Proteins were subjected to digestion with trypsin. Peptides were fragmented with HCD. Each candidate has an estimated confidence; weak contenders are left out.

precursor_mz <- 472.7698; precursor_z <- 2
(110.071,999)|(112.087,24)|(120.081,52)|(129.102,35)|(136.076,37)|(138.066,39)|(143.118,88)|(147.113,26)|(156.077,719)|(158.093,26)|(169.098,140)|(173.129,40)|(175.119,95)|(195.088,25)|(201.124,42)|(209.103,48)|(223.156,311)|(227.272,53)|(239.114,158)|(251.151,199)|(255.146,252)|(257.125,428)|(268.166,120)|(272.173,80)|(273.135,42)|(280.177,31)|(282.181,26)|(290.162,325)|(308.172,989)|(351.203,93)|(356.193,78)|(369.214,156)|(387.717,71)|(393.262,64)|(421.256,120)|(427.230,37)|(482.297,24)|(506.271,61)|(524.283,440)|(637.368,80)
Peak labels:
110.071: imm. H
138.066: y1-H2O
143.118: a2
156.077: y1
169.098: int(PA)
173.129: int(VT-CO)
201.124: int(VT)
223.156: int(LH-CO)
239.114: y2-H2O
251.151: int(LH)
257.125: y2
268.166: int(PAV)
280.177: a3
282.181: int(IPA)
290.162: b3-H2O
308.172: b3
356.193: y3
369.214: int(PAVT)
387.717: y7²⁺
393.262: a4
421.256: b4
427.230: y4
506.271: y5-H2O
524.283: y5
637.368: y6
Candidate sequences:
1. GLHIPAVTH: 99%
Calculated mass: 943.5240 Da; Precursor error: +1.2 ppm; Cleavages seen: 7 of 8; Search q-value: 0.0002; Observed mass: 943.525 Da; Specificity: one end was not made by the enzyme; Order taken from the database: G1-L2